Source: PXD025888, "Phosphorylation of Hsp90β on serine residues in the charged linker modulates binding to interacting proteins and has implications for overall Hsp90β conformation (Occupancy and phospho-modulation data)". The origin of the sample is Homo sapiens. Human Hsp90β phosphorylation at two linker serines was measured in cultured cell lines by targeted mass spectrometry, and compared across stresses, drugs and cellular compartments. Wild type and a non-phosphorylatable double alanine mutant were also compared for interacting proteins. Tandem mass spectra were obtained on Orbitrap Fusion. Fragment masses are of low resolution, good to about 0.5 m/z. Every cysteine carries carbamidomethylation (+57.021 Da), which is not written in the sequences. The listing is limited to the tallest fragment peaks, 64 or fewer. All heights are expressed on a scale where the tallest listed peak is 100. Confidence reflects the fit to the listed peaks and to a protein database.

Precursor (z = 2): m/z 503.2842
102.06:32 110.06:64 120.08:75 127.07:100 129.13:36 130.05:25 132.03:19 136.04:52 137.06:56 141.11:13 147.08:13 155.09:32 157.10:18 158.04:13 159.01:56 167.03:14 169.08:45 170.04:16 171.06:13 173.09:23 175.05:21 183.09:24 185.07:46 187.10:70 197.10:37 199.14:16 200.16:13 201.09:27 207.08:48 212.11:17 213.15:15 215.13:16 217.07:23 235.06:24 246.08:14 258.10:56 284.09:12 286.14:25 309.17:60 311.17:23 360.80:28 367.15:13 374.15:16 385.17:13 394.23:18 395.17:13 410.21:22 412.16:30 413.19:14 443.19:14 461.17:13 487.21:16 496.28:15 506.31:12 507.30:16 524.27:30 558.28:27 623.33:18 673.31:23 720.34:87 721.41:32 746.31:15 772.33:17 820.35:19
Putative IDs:
1. VWPVNTPGK(+8) 0.99
Modified residues: a heavy SILAC label on K9 | Molecular formula: C41[13C]6H72N10[15N]2O12 | Share of listed intensity explained: 29% | Cleavages seen: 7 of 8 | Precursor neutral mass: 1004.554 Da | Order not fixed by the main ion series: V1-W2
Marked peaks: {"y7": 720.34, "y3": 309.17, "y1-18": 137.06, "a2": 258.10, "imm W": 159.01, "y7 M+1": 721.41, "y1": 155.09, "y5": 524.27, "y7(2+)": 360.80, "b2": 286.14, "y4": 410.21, "y6": 623.33, "y2": 212.11}